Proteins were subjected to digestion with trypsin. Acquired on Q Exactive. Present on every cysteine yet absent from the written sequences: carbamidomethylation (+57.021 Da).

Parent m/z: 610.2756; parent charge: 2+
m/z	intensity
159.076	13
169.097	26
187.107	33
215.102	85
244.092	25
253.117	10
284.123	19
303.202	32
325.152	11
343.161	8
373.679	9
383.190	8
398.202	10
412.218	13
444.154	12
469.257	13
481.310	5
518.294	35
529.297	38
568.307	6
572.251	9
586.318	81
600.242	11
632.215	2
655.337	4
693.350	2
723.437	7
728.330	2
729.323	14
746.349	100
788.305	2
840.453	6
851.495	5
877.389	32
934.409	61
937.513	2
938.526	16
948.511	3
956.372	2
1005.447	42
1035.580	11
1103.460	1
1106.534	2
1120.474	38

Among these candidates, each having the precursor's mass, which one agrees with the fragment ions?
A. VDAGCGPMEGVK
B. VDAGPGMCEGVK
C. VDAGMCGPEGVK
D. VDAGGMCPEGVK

Selected: C, VDAGMCGPEGVK. b and y ions matched to peaks: 8 for A, 8 for B, 12 for C and 9 for D.

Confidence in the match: 0.99
Matched peaks: {"y3": 303.202, "y5": 529.297, "y6": 586.318, "y7": 746.349, "y7^2+": 373.679, "y8": 877.389, "y9": 934.409, "y10": 1005.447, "y11": 1120.474, "b2": 215.102, "b4": 343.161, "b8": 788.305, "y6-18": 568.307, "y7-17": 729.323, "b4-18": 325.152, "a2": 187.107, "internal-DAG": 244.092, "internal-GPE": 284.123, "internal-PEGV": 383.190, "internal-CGPE": 444.154}